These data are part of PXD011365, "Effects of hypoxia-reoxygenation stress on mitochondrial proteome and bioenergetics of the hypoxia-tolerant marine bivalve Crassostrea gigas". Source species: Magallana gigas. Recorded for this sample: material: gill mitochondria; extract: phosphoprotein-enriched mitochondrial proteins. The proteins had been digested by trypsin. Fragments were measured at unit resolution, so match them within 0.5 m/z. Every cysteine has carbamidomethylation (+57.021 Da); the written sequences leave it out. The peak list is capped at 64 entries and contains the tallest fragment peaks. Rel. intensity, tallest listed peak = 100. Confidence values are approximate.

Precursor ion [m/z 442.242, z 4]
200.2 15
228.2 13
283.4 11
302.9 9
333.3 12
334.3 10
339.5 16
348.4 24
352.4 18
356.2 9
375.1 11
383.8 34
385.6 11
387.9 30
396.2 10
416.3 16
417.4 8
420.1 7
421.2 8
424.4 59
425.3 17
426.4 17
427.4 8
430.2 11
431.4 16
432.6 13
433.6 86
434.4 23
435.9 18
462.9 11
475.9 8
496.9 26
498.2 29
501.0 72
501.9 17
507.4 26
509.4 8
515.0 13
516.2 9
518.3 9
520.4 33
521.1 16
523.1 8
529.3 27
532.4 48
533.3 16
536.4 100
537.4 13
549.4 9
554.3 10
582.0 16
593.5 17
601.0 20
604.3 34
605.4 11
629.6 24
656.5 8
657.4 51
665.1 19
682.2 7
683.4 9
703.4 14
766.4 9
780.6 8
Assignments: b7 2+ (348.4), b8 2+ (383.8), y7 2+ (387.9), b10 2+ (496.9), y9 2+ (501.0), b11 2+ (532.4), y10 2+ (536.4), b12 2+ (582.0), y11 2+ (601.0), y5 (604.3), y5 isotope (605.4), y12 2+ (629.6), y13 2+ (665.1), b14 2+ (682.2), y6 (703.4), b8 (766.4)
Match: KHGDAGEAIIAVAEKEK 99%
Modified residues: none; Chemical formula: C76H128N22O26; Monoisotopic mass: 1764.9370 Da; Intensity explained: 38%; Measured neutral mass: 1764.939 Da